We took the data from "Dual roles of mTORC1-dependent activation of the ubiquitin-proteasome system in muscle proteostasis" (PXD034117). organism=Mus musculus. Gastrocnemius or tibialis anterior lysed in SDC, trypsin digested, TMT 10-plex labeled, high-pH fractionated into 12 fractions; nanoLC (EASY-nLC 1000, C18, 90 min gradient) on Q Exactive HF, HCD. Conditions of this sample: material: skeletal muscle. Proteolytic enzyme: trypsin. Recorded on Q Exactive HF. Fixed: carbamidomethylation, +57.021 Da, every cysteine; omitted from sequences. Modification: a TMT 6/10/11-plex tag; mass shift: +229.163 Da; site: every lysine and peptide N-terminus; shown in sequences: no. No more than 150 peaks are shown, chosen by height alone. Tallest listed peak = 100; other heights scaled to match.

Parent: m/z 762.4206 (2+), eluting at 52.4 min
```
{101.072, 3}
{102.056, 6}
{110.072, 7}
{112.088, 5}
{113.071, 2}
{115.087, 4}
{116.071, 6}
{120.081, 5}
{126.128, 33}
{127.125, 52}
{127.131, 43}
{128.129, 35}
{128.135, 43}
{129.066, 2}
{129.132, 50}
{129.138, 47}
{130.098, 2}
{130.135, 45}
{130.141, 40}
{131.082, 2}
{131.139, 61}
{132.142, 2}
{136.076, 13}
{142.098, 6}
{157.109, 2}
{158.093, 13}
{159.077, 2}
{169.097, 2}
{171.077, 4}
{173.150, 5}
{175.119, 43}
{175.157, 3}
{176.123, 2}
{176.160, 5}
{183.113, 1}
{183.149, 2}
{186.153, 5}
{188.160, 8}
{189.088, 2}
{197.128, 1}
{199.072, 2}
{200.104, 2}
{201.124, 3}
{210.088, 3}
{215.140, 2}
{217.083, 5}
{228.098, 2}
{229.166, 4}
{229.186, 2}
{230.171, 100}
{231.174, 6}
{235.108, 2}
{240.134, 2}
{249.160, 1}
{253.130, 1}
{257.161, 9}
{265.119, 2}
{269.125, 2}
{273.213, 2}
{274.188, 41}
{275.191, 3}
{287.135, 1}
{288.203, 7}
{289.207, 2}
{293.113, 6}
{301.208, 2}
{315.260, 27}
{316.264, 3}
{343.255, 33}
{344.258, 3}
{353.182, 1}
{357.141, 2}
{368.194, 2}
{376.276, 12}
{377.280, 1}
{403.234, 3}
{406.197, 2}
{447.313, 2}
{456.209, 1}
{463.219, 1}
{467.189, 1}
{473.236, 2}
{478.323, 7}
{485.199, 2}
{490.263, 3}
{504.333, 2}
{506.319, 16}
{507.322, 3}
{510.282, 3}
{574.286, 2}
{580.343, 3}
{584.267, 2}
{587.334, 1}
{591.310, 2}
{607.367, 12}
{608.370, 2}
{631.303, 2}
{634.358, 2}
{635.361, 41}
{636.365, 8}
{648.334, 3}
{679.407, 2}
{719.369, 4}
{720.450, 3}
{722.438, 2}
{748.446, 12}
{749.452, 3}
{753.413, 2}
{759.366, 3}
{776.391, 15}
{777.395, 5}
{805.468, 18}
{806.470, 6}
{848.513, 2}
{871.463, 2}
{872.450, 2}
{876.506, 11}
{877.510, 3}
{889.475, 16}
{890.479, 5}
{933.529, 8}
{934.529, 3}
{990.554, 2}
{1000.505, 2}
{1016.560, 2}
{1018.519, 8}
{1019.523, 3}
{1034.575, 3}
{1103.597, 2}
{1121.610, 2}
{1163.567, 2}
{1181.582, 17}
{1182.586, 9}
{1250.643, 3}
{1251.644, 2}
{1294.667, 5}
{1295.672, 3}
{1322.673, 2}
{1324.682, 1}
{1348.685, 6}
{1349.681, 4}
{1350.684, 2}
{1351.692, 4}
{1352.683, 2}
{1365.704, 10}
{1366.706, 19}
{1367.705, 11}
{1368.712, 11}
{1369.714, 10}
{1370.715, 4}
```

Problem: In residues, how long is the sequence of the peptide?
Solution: A total of 12 residues.

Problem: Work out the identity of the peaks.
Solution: 175.119 -> y(1) +R, 274.188 -> y(2) +V, 403.234 -> y(3) +E, 490.263 -> y(4) +S, 591.310 -> y(5) +T, 648.334 -> y(6) +G, 719.369 -> y(7) +A, 776.391 -> y(8) +G, 889.475 -> y(9) +I, 1018.519 -> y(10) +E, 1181.582 -> y(11) +Y, 343.255 -> b(1) +L, 506.319 -> b(2) +Y, 635.361 -> b(3) +E, 748.446 -> b(4) +I, 805.468 -> b(5) +G, 876.506 -> b(6) +A, 933.529 -> b(7) +G, 1034.575 -> b(8) +T, 1121.610 -> b(9) +S, 1250.643 -> b(10) +E, 157.109 -> y(1)-H2O, 158.093 -> y(1)-NH3, 257.161 -> y(2)-NH3, 473.236 -> y(4)-NH3, 574.286 -> y(5)-NH3, 631.303 -> y(6)-NH3, 759.366 -> y(8)-NH3, 871.463 -> y(9)-H2O, 872.450 -> y(9)-NH3, 1000.505 -> y(10)-H2O, 1163.567 -> y(11)-H2O, 1016.560 -> b(8)-H2O, 1103.597 -> b(9)-H2O, 315.260 -> a(1), 478.323 -> a(2), 607.367 -> a(3), 720.450 -> a(4), 848.513 -> a(6), 753.413 -> precursor-H2O(2+), 101.072 -> GA-CO internal, 129.066 -> GA internal, 131.082 -> GT-CO internal, 159.077 -> GT internal, 171.077 -> TS-H2O internal, 189.088 -> TS internal, 199.072 -> SE-H2O internal, 217.083 -> SE internal, 265.119 -> YE-CO internal, 287.135 -> GAGT internal, 293.113 -> YE internal, 406.197 -> YEI internal, 463.219 -> YEIG internal, 102.056 -> imm(E), 112.088 -> imm(R-NH3), 136.076 -> imm(Y), 230.171 -> whole tag, 126.128 -> reporter ion, 127.125 -> reporter ion, 127.131 -> reporter ion, 128.129 -> reporter ion, 128.135 -> reporter ion, 129.132 -> reporter ion, 129.138 -> reporter ion, 130.135 -> reporter ion, 130.141 -> reporter ion, 131.139 -> reporter ion, 132.142 -> reporter ion 13C, 176.123 -> y(1) 13C, 231.174 -> whole tag 13C, 275.191 -> y(2) 13C, 316.264 -> a(1) 13C, 344.258 -> b(1) 13C, 507.322 -> b(2) 13C, 608.370 -> a(3) 13C, 636.365 -> b(3) 13C, 749.452 -> b(4) 13C, 777.395 -> y(8) 13C, 806.470 -> b(5) 13C, 877.510 -> b(6) 13C, 890.479 -> y(9) 13C, 934.529 -> b(7) 13C, 1019.523 -> y(10) 13C, 1182.586 -> y(11) 13C, 1251.644 -> b(10) 13C

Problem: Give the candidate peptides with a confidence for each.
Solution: LYEIGAGTSEVR
Confidence: 99%

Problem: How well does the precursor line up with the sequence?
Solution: The expected m/z is 762.4170, making the error +4.7 ppm.

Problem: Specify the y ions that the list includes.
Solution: y1, y2, y3, y4, y5, y6, y7, y8, y9, y10 and y11.

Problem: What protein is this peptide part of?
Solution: Isovaleryl-CoA dehydrogenase, mitochondrial (Ivd, Q9JHI5), residues 400 to 411.